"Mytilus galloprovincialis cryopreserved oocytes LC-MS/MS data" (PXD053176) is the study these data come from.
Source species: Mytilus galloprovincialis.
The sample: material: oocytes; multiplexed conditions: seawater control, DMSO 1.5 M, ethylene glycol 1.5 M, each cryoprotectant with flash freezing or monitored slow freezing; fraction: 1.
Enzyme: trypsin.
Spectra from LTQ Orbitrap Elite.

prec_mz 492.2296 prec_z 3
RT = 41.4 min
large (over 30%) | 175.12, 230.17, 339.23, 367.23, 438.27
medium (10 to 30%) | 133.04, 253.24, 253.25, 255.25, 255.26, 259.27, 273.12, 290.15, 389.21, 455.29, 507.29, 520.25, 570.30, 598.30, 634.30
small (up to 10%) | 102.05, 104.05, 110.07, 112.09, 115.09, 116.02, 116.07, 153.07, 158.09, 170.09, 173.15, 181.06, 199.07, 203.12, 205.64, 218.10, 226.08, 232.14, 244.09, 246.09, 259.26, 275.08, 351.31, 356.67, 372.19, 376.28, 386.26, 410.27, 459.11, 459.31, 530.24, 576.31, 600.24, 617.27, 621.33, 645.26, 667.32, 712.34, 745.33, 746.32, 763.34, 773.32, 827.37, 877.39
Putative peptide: (tmt)-HAC(cam)NENMVDR
Chance of being right: 0.99
Molecular formula: C55[13C]4H96N19[15N]O20S2
Error: +0.9 ppm
Explained intensity: 72%
Taxon: Mytilus galloprovincialis
Residues whose order the peaks leave open: none
Ion assignments:
102.05: E immonium
104.05: M immonium
110.07: H immonium
112.09: R-NH3 immonium
133.04: C(cam) immonium
158.09: y1-NH3+
175.12: y1+
218.10: internal NM-CO
226.08: internal NE-H2O
230.17: tag ion
244.09: internal NE
246.09: internal NM
273.12: y2-NH3+
275.08: internal C(cam)N
290.15: y2+
339.23: a1+
356.67: b4++
367.23: b1+
372.19: y3-NH3+
389.21: y3+
410.27: a2+
438.27: b2+
520.25: y4+
570.30: a3+
598.30: b3+
617.27: y5-NH3+
634.30: y5+
712.34: b4+
745.33: y6-H2O+
746.32: y6-NH3+
763.34: y6+
877.39: y7+